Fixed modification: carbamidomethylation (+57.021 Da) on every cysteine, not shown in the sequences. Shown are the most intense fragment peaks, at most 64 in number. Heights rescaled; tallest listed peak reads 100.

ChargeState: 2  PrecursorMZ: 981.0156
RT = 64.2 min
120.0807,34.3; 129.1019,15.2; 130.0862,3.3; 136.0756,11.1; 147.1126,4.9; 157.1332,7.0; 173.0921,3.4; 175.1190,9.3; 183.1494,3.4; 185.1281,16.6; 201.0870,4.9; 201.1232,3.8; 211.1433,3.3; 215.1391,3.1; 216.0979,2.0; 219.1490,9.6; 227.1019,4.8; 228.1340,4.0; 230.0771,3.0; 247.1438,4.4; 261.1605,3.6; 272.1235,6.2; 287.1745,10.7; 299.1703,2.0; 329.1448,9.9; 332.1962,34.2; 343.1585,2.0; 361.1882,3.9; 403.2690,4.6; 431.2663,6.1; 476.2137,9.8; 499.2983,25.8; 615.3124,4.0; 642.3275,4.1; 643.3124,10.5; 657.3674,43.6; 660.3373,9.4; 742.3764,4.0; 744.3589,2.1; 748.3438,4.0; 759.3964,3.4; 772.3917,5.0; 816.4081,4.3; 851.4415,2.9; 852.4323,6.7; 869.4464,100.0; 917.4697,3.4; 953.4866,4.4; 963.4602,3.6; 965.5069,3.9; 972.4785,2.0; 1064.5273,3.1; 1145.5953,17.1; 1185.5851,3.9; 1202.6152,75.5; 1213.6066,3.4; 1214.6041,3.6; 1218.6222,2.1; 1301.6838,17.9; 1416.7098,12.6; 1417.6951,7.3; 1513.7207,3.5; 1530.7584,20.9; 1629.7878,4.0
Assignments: 175.12 -> y1, 499.30 -> y4, 657.37 -> y6, 772.39 -> y7, 869.45 -> y8, 1145.60 -> y10, 1202.62 -> y11, 1301.68 -> y12, 1416.71 -> y13, 1530.76 -> y14, 185.13 -> b2, 332.20 -> b3, 431.27 -> b4, 660.34 -> b6, 759.40 -> b7, 851.44 -> y8-H2O, 965.51 -> y9-NH3, 1185.59 -> y11-NH3, 1513.72 -> y14-NH3, 642.33 -> b6-H2O, 643.31 -> b6-NH3, 742.38 -> b7-NH3, 157.13 -> a2, 403.27 -> a4, 183.15 -> internal-LP-CO, 211.14 -> internal-LP, 219.15 -> internal-FV-CO, 228.13 -> internal-LN, 230.08 -> internal-ND, 247.14 -> internal-FV, 261.16 -> internal-LF, 272.12 -> internal-DVG, 329.14 -> internal-VND, 361.19 -> internal-FVN, 476.21 -> internal-FVND, 120.08 -> F immonium, 136.08 -> Y immonium
Best hit: ALFVNDVGYLPDGTPLNR - probable
Modifications: none; Elemental formula: C89H137N23O27; Monoisotopic mass: 1960.0054 Da; Precursor error: +5.7 ppm; Intensity explained: 82%; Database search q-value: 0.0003

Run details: Digestion protease: trypsin. Peptide fragmentation: HCD.